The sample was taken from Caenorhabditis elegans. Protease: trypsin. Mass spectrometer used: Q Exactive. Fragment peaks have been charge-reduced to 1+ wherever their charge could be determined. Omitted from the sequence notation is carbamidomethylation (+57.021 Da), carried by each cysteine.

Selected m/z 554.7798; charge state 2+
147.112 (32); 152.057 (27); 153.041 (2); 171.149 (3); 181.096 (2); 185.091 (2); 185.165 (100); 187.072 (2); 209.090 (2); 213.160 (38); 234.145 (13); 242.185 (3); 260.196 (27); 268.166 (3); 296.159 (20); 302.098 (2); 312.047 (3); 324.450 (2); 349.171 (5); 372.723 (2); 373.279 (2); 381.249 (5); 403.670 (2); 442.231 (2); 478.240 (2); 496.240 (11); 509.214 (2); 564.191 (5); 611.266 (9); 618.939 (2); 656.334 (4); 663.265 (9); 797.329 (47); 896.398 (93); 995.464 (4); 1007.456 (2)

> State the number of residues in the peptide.
10 residues long.

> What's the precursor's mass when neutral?
(m/z − 1.00728) × 2 = 1107.545 Da.

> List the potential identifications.
IVVGEDFDSK
Estimated probability: 99%
Not ruled out: none close

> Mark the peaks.
mz,ion
147.112,y1
234.145,y2
349.171,y3
496.240,y4
611.266,y5
797.329,y7
896.398,y8
995.464,y9
213.160,b2
185.165,a2
187.072,int GE
302.098,int GED